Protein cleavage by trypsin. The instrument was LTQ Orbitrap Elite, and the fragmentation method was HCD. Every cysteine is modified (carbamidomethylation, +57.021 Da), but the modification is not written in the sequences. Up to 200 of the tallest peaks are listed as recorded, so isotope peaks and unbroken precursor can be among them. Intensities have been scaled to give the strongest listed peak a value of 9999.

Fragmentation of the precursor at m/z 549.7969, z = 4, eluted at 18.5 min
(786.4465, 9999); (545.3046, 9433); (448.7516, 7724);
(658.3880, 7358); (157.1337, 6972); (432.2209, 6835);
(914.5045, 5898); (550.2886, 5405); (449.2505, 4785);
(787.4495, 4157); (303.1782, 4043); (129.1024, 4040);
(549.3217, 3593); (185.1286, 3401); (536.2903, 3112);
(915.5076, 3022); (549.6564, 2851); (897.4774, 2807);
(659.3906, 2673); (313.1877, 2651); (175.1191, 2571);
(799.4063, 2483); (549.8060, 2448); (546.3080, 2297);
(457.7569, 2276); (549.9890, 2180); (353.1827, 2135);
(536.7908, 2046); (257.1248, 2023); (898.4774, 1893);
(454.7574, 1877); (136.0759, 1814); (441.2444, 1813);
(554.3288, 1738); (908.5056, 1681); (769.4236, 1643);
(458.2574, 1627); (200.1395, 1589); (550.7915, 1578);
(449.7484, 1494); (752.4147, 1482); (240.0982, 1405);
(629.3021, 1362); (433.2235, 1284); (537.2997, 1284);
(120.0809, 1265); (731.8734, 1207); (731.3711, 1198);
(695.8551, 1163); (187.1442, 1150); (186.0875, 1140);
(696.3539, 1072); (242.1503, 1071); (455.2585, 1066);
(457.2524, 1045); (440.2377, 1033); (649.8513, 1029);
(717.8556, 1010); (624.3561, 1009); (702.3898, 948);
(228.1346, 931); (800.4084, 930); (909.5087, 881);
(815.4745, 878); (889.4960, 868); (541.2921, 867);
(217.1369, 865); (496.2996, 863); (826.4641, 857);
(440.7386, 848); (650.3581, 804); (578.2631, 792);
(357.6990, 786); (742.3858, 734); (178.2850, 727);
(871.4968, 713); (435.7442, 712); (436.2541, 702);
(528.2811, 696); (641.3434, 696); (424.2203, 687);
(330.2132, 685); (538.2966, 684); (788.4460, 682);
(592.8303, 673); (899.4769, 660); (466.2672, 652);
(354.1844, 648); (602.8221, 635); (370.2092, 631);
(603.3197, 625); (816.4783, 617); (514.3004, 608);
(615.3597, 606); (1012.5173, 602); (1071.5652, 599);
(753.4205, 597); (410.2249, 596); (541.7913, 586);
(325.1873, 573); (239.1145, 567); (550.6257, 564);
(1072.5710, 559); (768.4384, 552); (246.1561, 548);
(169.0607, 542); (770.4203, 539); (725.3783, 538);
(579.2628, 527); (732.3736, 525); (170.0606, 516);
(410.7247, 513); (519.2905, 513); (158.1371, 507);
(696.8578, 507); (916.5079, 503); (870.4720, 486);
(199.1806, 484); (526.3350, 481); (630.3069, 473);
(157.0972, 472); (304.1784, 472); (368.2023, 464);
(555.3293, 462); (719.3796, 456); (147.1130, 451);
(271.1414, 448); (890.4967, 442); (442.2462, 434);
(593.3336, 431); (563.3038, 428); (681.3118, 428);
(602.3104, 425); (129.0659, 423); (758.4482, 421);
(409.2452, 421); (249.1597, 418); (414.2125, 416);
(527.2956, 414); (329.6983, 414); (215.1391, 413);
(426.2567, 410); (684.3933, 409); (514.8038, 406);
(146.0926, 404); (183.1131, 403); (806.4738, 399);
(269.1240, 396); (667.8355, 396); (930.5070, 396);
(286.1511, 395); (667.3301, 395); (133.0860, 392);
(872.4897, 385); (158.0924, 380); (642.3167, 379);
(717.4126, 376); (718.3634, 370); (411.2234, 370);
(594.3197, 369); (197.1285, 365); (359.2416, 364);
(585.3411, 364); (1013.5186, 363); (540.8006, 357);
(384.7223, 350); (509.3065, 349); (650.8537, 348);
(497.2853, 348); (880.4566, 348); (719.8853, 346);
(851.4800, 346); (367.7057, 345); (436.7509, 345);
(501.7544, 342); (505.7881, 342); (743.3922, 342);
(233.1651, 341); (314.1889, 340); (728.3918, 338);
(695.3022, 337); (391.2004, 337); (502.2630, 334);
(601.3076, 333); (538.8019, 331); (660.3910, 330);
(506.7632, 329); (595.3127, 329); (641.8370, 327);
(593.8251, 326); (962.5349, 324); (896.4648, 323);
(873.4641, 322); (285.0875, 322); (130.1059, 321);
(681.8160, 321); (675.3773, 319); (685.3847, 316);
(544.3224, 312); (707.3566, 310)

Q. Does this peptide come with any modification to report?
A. No, there is none to report.

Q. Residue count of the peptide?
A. 19 residues.

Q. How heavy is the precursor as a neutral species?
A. From (m/z − 1.00728) × 4 we get 2195.158 Da.

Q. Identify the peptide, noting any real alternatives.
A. SQRQELGVNLYGVQQHLAR
Conf.: confident

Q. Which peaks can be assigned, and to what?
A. 136.0759 immonium Y, 158.0924 y(1)-NH3, 175.1191 y(1), 246.1561 y(2), 359.2416 y(3), 368.2023 y(6)-NH3++, 391.2004 b(7)-H2O++, 454.7574 y(8)++, 455.2585 y(8)++ iso1, 496.2996 y(4), 506.7632 b(9)++, 536.2903 y(9)++, 536.7908 y(9)++ iso1, 563.3038 b(10)++, 592.8303 y(10)++, 593.3336 y(10)++ iso1, 601.3076 a(5), 624.3561 y(5), 629.3021 b(5), 630.3069 b(5) iso1, 641.3434 y(11)-NH3++, 649.8513 y(11)++, 650.3581 y(11)++ iso1, 650.8537 y(11)++ iso2, 719.3796 y(13)-NH3++, 719.8853 y(13)-NH3++ iso1, 742.3858 b(6), 743.3922 b(6) iso1, 752.4147 y(6), 753.4205 y(6) iso1, 799.4063 b(7), 800.4084 b(7) iso1, 851.4800 y(7), 880.4566 b(8)-H2O, 908.5056 y(8), 909.5087 y(8) iso1, 1012.5173 b(9), 1013.5186 b(9) iso1, 1071.5652 y(9), 1072.5710 y(9) iso1